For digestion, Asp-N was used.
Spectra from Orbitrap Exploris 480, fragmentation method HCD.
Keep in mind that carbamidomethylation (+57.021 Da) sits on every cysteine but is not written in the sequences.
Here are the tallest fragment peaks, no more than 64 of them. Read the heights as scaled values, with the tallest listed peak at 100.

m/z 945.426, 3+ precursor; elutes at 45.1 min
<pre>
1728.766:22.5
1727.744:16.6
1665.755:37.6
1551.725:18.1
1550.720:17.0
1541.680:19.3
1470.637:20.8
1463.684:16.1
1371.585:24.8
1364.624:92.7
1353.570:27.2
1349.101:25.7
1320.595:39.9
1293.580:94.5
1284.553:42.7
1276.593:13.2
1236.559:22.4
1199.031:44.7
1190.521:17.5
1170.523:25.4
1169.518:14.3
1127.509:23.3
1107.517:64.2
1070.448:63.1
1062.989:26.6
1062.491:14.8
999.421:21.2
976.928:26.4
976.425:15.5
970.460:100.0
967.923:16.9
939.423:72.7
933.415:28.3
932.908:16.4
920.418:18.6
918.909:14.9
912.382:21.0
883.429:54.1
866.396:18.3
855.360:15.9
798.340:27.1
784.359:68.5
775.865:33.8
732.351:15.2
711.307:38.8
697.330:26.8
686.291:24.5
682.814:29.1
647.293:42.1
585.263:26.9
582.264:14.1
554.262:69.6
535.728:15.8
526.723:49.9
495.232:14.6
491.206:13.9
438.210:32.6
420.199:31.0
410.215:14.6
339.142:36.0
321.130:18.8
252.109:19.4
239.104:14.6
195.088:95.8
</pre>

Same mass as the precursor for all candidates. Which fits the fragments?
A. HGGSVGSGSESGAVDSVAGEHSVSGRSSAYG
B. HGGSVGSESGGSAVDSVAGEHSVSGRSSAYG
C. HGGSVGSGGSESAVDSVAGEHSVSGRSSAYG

Option B, HGGSVGSESGGSAVDSVAGEHSVSGRSSAYG. b and y ions matched to peaks: 41 for A, 45 for B and 41 for C.

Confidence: near certain
Peak identities:
  239.104 y2
  697.330 y7
  784.359 y8
  883.429 y9
  970.460 y10
  1107.517 y11
  554.262 y11++
  1236.559 y12
  1293.580 y13
  647.293 y13++
  1364.624 y14
  682.814 y14++
  1463.684 y15
  732.351 y15++
  1550.720 y16
  775.865 y16++
  1665.755 y17
  1062.491 y23++
  1170.523 y25++
  1199.031 y26++
  1320.595 y29++
  1349.101 y30++
  195.088 b2
  252.109 b3
  339.142 b4
  438.210 b5
  495.232 b6
  582.264 b7
  711.307 b8
  798.340 b9
  855.360 b10
  912.382 b11
  999.421 b12
  1070.448 b13
  535.728 b13++
  1169.518 b14
  585.263 b14++
  1284.553 b15
  1371.585 b16
  686.291 b16++
  1470.637 b17
  1541.680 b18
  1727.744 b20
  932.908 b21++
  976.425 b22++
  866.396 y9-NH3
  1190.521 y26-NH3++
  321.130 b4-H2O
  420.199 b5-H2O
  491.206 b12-H2O++
  526.723 b13-H2O++
  1353.570 b16-H2O
  410.215 a5
  939.423 parent-H2O+++
  933.415 b21++ isotope
  976.928 b22++ isotope
  1062.989 y23++ isotope
  1551.725 y16 isotope